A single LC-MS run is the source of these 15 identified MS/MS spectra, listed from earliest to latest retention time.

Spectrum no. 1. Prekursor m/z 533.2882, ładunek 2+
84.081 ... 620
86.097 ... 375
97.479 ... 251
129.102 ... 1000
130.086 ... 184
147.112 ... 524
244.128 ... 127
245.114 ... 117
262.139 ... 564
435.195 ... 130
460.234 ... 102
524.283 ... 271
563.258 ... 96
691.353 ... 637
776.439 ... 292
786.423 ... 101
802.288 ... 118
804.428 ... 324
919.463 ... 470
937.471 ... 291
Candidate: YRDAGKIDK 0.99
Chemical formula: C46H76N14O15
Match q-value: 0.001
Protein match: Large ribosomal subunit protein eL19A (RPL19A, P0CX82)
Order not shown by the fragments: Y1-D3, A4-G5
Explained peaks:
| m/z | ion |
|---|---|
| 129.10 | y1-H2O |
| 691.35 | b6 |
| 84.08 | imm(K-NH3) |
| 262.14 | y2 |
| 147.11 | y1 |
| 919.46 | b8 |
| 86.10 | imm(L/I) |
| 804.43 | b7 |
| 776.44 | a7 |
| 524.28 | precursor-H2O++ |
| 130.09 | y1-NH3 |
| 435.20 | b3 |
| 244.13 | y2-H2O |
| 245.11 | y2-NH3 |
| 460.23 | b8++ |
| 786.42 | b7-H2O |
| 563.26 | b5 |

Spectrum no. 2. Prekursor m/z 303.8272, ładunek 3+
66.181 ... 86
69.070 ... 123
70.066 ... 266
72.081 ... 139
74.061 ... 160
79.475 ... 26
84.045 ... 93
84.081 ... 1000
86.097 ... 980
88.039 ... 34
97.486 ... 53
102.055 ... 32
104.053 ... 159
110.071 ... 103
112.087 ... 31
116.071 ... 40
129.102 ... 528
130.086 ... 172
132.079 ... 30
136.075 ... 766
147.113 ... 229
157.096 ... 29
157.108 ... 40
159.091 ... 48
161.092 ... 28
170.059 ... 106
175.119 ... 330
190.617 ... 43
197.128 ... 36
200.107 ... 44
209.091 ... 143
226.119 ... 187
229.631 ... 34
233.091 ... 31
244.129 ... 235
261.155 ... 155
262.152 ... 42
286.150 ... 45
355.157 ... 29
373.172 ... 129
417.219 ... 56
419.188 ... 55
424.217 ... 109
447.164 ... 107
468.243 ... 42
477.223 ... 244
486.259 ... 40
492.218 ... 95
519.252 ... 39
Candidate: DKEIYNK 0.95
Chemical formula: C40H64N10O14
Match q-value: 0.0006
Protein match: 26S proteasome regulatory subunit RPN13 (RPN13, O13563)
Order not shown by the fragments: D1-K2
Explained peaks:
| m/z | ion |
|---|---|
| 84.08 | imm(K-NH3) |
| 86.10 | imm(L/I) |
| 136.08 | imm(Y) |
| 129.10 | y1-H2O |
| 244.13 | b2 |
| 147.11 | y1 |
| 226.12 | b2-H2O |
| 130.09 | y1-NH3 |
| 74.06 | y1++ |
| 261.16 | y2 |
| 373.17 | b3 |
| 424.22 | y3 |
| 84.05 | imm(E-H2O) |
| 468.24 | b4-H2O |
| 486.26 | b4 |
| 88.04 | a1 |
| 102.06 | imm(E) |
| 355.16 | b3-H2O |

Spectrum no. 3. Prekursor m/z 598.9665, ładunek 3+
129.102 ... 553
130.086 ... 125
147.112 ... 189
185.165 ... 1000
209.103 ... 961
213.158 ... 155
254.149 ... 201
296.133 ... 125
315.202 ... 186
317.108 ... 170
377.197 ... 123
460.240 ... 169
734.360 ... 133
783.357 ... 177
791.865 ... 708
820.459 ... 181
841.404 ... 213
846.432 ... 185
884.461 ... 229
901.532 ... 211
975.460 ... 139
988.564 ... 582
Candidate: IVDSNYKEENKEQAK 0.90
Chemical formula: C76H123N21O29
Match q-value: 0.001
Protein match: Protein SSO1 (SSO1, P32867)
Order not shown by the fragments: S4-K7, E9-A14
Explained peaks:
| m/z | ion |
|---|---|
| 185.17 | a2 |
| 791.87 | y13++ |
| 129.10 | y1-H2O |
| 841.40 | y14++ |
| 147.11 | y1 |
| 846.43 | y7 |
| 783.36 | y13-NH3++ |
| 317.11 | DSN internal |
| 213.16 | b2 |
| 975.46 | y8 |
| 734.36 | y12++ |
| 130.09 | y1-NH3 |

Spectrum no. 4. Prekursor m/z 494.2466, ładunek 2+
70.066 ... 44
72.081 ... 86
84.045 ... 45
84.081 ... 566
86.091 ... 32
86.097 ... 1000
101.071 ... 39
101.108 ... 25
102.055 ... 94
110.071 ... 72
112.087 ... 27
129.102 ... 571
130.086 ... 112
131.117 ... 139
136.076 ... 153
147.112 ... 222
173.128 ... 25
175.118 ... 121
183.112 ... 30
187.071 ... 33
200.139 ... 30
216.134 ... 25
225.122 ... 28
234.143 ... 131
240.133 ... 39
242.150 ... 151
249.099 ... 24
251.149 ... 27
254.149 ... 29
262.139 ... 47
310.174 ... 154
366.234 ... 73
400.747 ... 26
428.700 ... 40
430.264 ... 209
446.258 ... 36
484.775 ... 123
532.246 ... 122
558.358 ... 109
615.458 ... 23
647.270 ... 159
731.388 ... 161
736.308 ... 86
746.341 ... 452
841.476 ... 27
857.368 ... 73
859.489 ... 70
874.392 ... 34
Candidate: IQVDNNER 0.99
Chemical formula: C39H66N14O16
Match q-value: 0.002
Protein match: Quinidine resistance protein 3 (QDR3, P38227)
Order not shown by the fragments: N5-E7
Explained peaks:
| m/z | ion |
|---|---|
| 86.10 | imm(L/I) |
| 746.34 | y6 |
| 647.27 | y5 |
| 242.15 | b2 |
| 532.25 | y4 |
| 175.12 | y1 |
| 102.06 | imm(E) |
| 72.08 | imm(V) |
| 857.37 | y7-NH3 |
| 84.05 | imm(E-H2O) |
| 428.70 | y7-H2O++ |
| 101.07 | imm(Q) |
| 874.39 | y7 |
| 225.12 | b2-NH3 |
| 112.09 | imm(R-NH3) |
Likely also present: KKGLDAIDK (2+, m/z 494.30): y1 147.11, y2 262.14, y4 446.26, y7 731.39, b8 841.48, y8 859.49

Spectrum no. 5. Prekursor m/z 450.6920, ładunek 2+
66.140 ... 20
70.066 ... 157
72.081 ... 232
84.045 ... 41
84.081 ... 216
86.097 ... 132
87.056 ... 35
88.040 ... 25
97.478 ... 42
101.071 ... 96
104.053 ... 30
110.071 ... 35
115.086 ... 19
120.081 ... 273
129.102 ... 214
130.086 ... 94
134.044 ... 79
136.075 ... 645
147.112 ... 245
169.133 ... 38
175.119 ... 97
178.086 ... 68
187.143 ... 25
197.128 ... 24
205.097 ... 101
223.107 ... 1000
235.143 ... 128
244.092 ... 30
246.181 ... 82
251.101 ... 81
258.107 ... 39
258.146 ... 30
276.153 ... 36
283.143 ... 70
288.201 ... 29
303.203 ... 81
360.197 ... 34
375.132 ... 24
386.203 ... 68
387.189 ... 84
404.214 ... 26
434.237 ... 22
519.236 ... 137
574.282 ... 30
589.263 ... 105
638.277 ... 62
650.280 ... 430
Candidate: SYMDQEK 0.99
Chemical formula: C37H57N9O15S
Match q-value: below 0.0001
Protein match: DNA-directed RNA polymerase II subunit RPB2 (RPB2, P08518)
Order not shown by the fragments: S1-Y2
Explained peaks:
| m/z | ion |
|---|---|
| 223.11 | a2 |
| 136.08 | imm(Y) |
| 650.28 | y5 |
| 147.11 | y1 |
| 84.08 | imm(K-NH3) |
| 129.10 | y1-H2O |
| 519.24 | y4 |
| 101.07 | imm(Q) |
| 130.09 | y1-NH3 |
| 387.19 | y3-NH3 |
| 251.10 | b2 |
| 386.20 | y3-H2O |
| 84.05 | imm(E-H2O) |
| 258.11 | QE internal |
| 276.15 | y2 |
| 104.05 | imm(M) |
| 244.09 | DQ internal |
| 258.15 | y2-H2O |
| 404.21 | y3 |
| 88.04 | imm(D) |
| 375.13 | MDQ internal |

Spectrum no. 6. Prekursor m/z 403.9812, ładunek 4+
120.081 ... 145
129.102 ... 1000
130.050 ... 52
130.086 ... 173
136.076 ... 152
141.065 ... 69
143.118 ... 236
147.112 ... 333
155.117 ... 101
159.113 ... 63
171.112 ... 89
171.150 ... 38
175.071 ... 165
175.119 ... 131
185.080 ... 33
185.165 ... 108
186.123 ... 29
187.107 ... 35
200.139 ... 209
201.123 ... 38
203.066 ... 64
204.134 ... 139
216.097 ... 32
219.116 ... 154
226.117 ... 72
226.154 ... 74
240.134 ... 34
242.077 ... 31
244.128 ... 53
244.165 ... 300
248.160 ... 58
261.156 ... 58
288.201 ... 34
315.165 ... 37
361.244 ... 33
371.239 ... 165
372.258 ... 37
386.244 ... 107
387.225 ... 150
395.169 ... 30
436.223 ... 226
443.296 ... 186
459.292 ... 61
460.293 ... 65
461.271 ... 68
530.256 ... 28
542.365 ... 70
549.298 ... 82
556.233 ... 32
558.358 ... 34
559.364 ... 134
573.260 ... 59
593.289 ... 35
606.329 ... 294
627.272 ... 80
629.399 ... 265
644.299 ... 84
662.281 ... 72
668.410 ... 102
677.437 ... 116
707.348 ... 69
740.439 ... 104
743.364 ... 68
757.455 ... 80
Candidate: VADKSQNIQSVAKPK 0.99
Chemical formula: C69H121N21O23
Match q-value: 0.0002
Protein match: Pyruvate carboxylase 2 (PYC2, P32327)
Order not shown by the fragments: V1-A2, D3-Q6
Explained peaks:
| m/z | ion |
|---|---|
| 129.10 | y1-H2O |
| 147.11 | y1 |
| 244.17 | y2 |
| 629.40 | y6 |
| 143.12 | a2 |
| 443.30 | y4 |
| 130.09 | y1-NH3 |
| 171.11 | b2 |
| 757.46 | y7 |
| 226.15 | y2-H2O |
| 542.37 | y5 |
| 743.36 | b7 |
| 315.17 | b6++ |
| 372.26 | y3 |

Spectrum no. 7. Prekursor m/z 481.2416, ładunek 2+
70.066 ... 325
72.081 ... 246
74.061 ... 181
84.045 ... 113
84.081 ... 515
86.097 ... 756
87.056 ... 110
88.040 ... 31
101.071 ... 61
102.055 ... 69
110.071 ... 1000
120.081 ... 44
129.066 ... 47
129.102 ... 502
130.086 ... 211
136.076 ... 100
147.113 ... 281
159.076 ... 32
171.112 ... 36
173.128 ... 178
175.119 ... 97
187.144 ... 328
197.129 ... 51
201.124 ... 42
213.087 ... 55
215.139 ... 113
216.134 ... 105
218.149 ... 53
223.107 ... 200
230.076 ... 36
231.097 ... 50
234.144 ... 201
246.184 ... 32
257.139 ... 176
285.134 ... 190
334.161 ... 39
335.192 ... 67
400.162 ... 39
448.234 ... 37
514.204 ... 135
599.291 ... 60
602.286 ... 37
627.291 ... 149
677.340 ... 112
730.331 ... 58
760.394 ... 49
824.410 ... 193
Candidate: HFDNLTSK 0.99
Chemical formula: C42H64N12O14
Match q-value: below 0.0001
Protein match: Phosphatidylinositol 4,5-bisphosphate 5-phosphatase INP51 (INP51, P40559)
Order not shown by the fragments: none
Explained peaks:
| m/z | ion |
|---|---|
| 110.07 | imm(H) |
| 86.10 | imm(L/I) |
| 84.08 | imm(K-NH3) |
| 129.10 | y1-H2O |
| 187.14 | LT-CO internal |
| 147.11 | y1 |
| 130.09 | y1-NH3 |
| 234.14 | y2 |
| 824.41 | y7 |
| 285.13 | b2 |
| 74.06 | imm(T) |
| 257.14 | a2 |
| 627.29 | b5 |
| 514.20 | b4 |
| 215.14 | LT internal |
| 677.34 | y6 |
| 87.06 | imm(N) |
| 216.13 | y2-H2O |
| 335.19 | y3 |
| 599.29 | a5 |
| 197.13 | LT-H2O internal |
| 120.08 | imm(F) |
| 400.16 | b3 |
| 230.08 | DN internal |
| 88.04 | imm(D) |

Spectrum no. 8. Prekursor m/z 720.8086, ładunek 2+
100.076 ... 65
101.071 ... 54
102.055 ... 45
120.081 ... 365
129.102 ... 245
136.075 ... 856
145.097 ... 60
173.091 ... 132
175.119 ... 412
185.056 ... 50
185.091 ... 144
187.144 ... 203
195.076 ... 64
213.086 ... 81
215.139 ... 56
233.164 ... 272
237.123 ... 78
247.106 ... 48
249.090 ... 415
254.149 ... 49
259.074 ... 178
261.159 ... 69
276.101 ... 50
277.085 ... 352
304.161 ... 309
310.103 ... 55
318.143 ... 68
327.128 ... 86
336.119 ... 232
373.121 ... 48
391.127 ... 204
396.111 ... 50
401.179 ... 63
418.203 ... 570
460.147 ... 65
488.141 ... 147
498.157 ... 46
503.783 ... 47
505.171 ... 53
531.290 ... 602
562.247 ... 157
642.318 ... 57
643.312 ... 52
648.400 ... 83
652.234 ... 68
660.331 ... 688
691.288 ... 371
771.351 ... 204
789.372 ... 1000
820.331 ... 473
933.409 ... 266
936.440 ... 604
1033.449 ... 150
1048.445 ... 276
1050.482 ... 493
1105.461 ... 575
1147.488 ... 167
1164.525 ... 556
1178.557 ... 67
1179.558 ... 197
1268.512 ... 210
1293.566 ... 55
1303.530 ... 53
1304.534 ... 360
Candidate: M[+15.9949]ENNFEEINER 0.99
Chemical formula: C58H89N17O24S
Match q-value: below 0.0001
Protein match: ER-retained PMA1-suppressing protein 1 (EPS1, P40557)
Order not shown by the fragments: none
Explained peaks:
| m/z | ion |
|---|---|
| 789.37 | y6 |
| 660.33 | y5 |
| 936.44 | y7 |
| 531.29 | y4 |
| 418.20 | y3 |
| 1164.53 | y9 |
| 1050.48 | y8 |
| 249.09 | a2 |
| 175.12 | y1 |
| 120.08 | imm(F) |
| 277.09 | b2 |
| 304.16 | y2 |
| 391.13 | b3 |
| 259.07 | b2-H2O |
| 1033.45 | y8-NH3 |
| 488.14 | b4-NH3 |
| 327.13 | b3-CH4SO |
| 213.09 | b2-CH4SO |
| 652.23 | b5 |
| 401.18 | y3-NH3 |
| 642.32 | y5-H2O |
| 1293.57 | y10 |
| 505.17 | b4 |
| 373.12 | b3-H2O |
| 102.06 | imm(E) |

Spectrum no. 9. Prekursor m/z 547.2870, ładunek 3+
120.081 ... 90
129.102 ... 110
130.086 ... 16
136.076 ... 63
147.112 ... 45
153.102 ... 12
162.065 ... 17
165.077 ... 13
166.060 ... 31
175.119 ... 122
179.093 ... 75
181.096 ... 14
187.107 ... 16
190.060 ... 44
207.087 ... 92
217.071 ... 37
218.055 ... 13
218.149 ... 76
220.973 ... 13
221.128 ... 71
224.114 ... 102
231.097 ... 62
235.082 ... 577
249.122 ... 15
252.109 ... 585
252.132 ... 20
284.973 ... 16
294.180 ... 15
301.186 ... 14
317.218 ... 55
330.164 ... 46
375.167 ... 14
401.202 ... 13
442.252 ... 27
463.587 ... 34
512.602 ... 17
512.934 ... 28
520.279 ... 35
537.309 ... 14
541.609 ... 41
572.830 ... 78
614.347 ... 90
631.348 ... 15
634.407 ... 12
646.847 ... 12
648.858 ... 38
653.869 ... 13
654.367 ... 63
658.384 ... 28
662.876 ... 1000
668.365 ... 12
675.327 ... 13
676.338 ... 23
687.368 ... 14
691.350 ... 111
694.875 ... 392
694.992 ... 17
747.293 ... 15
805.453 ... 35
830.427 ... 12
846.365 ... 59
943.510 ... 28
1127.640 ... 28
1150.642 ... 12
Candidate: NHPM[+15.9949]AIIRPSFANR 0.90
Chemical formula: C71H114N24O19S
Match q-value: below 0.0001
Protein match: DNA-directed RNA polymerase I subunit RPA135 (RPA135, P22138)
Order not shown by the fragments: N1-H2, P3-M4, I6-R8, P9-N13
Explained peaks:
| m/z | ion |
|---|---|
| 662.88 | y12-CH4SO++ |
| 252.11 | b2 |
| 235.08 | b2-NH3 |
| 694.88 | y12++ |
| 175.12 | y1 |
| 691.35 | y6 |
| 224.11 | a2 |
| 120.08 | imm(F) |
| 572.83 | y10++ |
| 541.61 | precursor-NH3+++ |
| 463.59 | y12+++ |
| 943.51 | y8-NH3 |
| 1127.64 | y10-NH3 |
| 537.31 | y9++ |
| 830.43 | y7-NH3 |

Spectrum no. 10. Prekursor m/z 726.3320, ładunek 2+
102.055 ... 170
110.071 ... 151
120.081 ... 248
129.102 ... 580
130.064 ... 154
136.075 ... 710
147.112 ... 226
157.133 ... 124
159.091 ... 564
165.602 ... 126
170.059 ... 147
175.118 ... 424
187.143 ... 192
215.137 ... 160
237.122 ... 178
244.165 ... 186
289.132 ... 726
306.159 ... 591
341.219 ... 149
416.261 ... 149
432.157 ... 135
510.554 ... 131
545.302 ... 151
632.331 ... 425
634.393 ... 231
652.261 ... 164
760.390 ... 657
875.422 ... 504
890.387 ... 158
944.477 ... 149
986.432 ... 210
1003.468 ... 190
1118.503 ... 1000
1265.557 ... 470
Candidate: WFDQDQSELQR 0.99
Chemical formula: C63H90N18O22
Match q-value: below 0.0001
Protein match: Peroxisomal protein PEX21 (PEX21, P50091)
Order not shown by the fragments: L9-Q10
Explained peaks:
| m/z | ion |
|---|---|
| 1118.50 | y9 |
| 760.39 | y6 |
| 306.16 | a2 |
| 159.09 | imm(W) |
| 875.42 | y7 |
| 1265.56 | y10 |
| 632.33 | y5 |
| 175.12 | y1 |
| 120.08 | imm(F) |
| 1003.47 | y8 |
| 102.06 | imm(E) |
| 545.30 | y4 |
| 416.26 | y3 |

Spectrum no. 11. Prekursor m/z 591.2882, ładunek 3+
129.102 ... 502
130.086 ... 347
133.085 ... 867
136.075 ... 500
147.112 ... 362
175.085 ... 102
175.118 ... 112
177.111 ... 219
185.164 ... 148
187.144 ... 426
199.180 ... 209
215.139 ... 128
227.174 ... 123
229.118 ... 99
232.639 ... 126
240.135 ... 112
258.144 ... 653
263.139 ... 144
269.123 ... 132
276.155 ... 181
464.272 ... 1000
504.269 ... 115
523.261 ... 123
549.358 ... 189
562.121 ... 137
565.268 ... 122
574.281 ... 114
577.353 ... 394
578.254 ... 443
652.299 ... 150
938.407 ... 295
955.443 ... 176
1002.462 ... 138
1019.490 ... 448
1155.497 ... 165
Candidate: RLGHIQEGC[+45.9877]DILDEK 0.99
Chemical formula: C73H122N22O25S2
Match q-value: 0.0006
Protein match: IML2-like protein YKR018C (YKR018C, P36114)
Order not shown by the fragments: R1-H4, Q6-E7, G8-D10, L12-D13
Explained peaks:
| m/z | ion |
|---|---|
| 464.27 | b4 |
| 258.14 | y2-H2O |
| 129.10 | y1-H2O |
| 578.25 | b10++ |
| 577.35 | b5 |
| 147.11 | y1 |
| 130.09 | y1-NH3 |
| 938.41 | y8 |
| 199.18 | IL-CO internal |
| 549.36 | a5 |
| 276.16 | y2 |
| 1155.50 | b10 |
| 232.64 | b4++ |
| 227.17 | IL internal |
| 504.27 | y4 |
| 229.12 | DI internal |

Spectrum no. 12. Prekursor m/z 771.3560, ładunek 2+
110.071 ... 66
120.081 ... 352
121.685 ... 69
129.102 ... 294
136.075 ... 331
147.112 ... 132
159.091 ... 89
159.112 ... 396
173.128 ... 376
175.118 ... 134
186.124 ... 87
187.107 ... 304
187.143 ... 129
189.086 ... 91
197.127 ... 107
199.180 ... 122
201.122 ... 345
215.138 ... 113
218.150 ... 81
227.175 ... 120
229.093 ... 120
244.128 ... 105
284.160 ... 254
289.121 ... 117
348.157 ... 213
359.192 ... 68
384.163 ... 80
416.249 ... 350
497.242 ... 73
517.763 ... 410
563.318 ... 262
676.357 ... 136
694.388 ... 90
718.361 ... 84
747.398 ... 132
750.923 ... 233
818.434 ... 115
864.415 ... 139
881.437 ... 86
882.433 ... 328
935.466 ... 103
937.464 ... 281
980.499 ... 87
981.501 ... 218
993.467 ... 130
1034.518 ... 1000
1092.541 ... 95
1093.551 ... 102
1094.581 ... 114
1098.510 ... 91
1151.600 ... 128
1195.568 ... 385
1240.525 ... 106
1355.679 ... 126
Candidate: STLGC[+45.9877]PPTIEIGGGGH 0.90
Chemical formula: C64H104N18O22S2
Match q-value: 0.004
Protein match: Mitochondrial phosphate carrier protein (MIR1, P23641)
Order not shown by the fragments: S1-T2, P7-E10, G12-H16
Explained peaks:
| m/z | ion |
|---|---|
| 1034.52 | y11 |
| 517.76 | y11++ |
| 937.46 | y10 |
| 284.16 | b3-H2O |
| 229.09 | GGGG internal |
| 1240.53 | y13 |
| 189.09 | b2 |
| 384.16 | y5 |
| 497.24 | y6 |
| 359.19 | b4 |
| 110.07 | imm(H) |

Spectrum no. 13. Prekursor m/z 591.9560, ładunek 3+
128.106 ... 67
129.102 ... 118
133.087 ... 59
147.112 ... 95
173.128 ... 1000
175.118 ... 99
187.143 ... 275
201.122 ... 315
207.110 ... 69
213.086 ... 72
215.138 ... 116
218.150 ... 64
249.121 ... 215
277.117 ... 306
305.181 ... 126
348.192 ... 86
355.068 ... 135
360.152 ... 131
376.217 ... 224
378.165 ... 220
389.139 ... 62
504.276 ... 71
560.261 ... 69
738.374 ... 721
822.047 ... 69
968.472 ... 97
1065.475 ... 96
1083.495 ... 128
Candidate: SIFETIDTEFSQASAK 0.99
Chemical formula: C78H120N18O29
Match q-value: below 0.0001
Protein match: Protein DOA1 (DOA1, P36037)
Order not shown by the fragments: S1-I2, E4-I6, T8-E9, F10-S11
Explained peaks:
| m/z | ion |
|---|---|
| 173.13 | a2 |
| 738.37 | y7 |
| 201.12 | b2 |
| 277.12 | FE internal |
| 187.14 | TI-CO internal |
| 376.22 | y4 |
| 378.17 | FET internal |
| 249.12 | FE-CO internal |
| 360.15 | FET-H2O internal |
| 1083.50 | y10 |
| 305.18 | y3 |
| 129.10 | y1-H2O |
| 215.14 | TI internal |
| 968.47 | y9 |
| 1065.48 | y10-H2O |
| 147.11 | y1 |
| 348.19 | b3 |
| 504.28 | y5 |
| 560.26 | b5-H2O |
| 218.15 | y2 |

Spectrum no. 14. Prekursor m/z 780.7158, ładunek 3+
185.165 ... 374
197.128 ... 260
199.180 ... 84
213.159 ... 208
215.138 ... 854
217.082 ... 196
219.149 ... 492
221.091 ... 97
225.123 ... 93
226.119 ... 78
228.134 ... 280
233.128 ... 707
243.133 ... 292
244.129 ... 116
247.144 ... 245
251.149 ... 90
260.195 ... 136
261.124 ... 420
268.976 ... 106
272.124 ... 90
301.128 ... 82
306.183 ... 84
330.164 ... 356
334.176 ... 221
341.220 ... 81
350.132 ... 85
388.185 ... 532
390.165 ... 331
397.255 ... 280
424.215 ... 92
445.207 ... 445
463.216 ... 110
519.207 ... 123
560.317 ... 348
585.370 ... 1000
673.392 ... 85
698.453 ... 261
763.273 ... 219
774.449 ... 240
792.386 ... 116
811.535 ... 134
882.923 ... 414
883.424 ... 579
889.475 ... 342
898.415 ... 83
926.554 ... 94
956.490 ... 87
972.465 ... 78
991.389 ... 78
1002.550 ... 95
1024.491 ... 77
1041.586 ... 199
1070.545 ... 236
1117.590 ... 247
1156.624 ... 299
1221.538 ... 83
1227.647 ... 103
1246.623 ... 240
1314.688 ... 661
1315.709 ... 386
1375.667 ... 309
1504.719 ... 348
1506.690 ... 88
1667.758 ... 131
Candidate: ELYGIPYEEEDLDTIYHLK 0.99
Chemical formula: C108H158N22O36
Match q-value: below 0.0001
Protein match: Arginyl-tRNA--protein transferase 1 (ATE1, P16639)
Order not shown by the fragments: E1-L2, Y3-G4, P6-Y7, L18-K19
Explained peaks:
| m/z | ion |
|---|---|
| 215.14 | a2 |
| 883.42 | y14++ 13C |
| 388.19 | b3-H2O |
| 445.21 | b4-H2O |
| 882.92 | y14++ |
| 330.16 | LDT internal |
| 560.32 | y4 |
| 1504.72 | y12 |
| 889.48 | y7 |
| 390.17 | PYE internal |
| 1375.67 | y11 |
| 243.13 | b2 |
| 397.26 | y3 |
| 1117.59 | y9 |
| 774.45 | y6 |
| 1246.62 | y10 |
| 334.18 | LYG internal |
| 763.27 | PYEEED internal |
| 260.20 | y2 |
| 519.21 | PYEE internal |
| 463.22 | b4 |
| 1002.55 | y8 |
| 225.12 | b2-H2O |
| 673.39 | y5 |

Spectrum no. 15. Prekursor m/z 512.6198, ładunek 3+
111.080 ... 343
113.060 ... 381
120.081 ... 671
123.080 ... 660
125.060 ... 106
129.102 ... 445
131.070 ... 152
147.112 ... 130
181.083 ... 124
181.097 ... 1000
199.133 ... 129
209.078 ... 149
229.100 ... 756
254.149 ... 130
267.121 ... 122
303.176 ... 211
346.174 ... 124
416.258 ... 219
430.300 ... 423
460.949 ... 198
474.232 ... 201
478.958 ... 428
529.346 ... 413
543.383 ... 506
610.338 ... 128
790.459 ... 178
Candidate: TPFQFADSVIGLIK 0.90
Chemical formula: C73H114N16O20
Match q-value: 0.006
Protein match: Triacylglycerol lipase 4 (TGL4, P36165)
Order not shown by the fragments: T1-F3, F5-V9, G11-I13
Explained peaks:
| m/z | ion |
|---|---|
| 181.10 | b2-H2O |
| 120.08 | imm(F) |
| 543.38 | y5 |
| 129.10 | y1-H2O |
| 430.30 | y4 |
| 474.23 | b4 |
| 147.11 | y1 |
| 346.17 | b3 |

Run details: This sample is of Saccharomyces cerevisiae origin. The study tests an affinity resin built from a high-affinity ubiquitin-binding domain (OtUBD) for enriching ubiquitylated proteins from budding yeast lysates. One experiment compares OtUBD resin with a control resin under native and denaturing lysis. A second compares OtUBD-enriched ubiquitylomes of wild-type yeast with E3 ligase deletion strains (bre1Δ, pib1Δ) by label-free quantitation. Conditions of this sample: material: whole cell lysate, affinity pulldown eluate; medium: YPD; time: mid-exponential phase. Digestion of the proteins employed trypsin. The experiment used Q Exactive as its mass spectrometer.